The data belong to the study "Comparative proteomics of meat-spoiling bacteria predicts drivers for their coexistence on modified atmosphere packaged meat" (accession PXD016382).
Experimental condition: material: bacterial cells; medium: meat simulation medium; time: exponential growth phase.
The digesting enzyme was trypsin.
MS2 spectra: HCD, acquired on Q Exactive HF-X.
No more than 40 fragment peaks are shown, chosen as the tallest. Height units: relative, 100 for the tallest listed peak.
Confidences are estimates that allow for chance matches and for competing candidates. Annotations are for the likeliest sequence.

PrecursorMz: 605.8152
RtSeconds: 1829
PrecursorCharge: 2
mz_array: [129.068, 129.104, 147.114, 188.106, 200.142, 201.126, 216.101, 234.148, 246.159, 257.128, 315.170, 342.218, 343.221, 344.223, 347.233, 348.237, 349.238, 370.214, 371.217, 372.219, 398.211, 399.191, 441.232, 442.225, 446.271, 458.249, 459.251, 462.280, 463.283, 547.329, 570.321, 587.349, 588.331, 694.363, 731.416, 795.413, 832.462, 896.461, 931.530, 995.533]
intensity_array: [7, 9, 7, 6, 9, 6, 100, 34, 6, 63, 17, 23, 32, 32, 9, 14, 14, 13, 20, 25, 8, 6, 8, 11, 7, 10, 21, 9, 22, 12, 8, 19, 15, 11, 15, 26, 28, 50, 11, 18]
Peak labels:
216.101 b2
896.461 y8
832.462 y8-CH4SO
795.413 y7
342.218 y3-NH3
995.533 y9
315.170 b3
731.416 y7-CH4SO
547.329 y5
931.530 y9-CH4SO
694.363 y6
398.211 y7²⁺
188.106 a2
246.159 y2
399.191 b4-NH3
Assignment: TNVTTM(ox)TSIAR [very high]
Modified residues: oxidation on M6
Elemental formula: C48H87N15O19S
Precursor error: +11.2 ppm
Neutral mass: 1209.616 Da
Order not shown by the fragments: T1-N2, T7-I9, A10-R11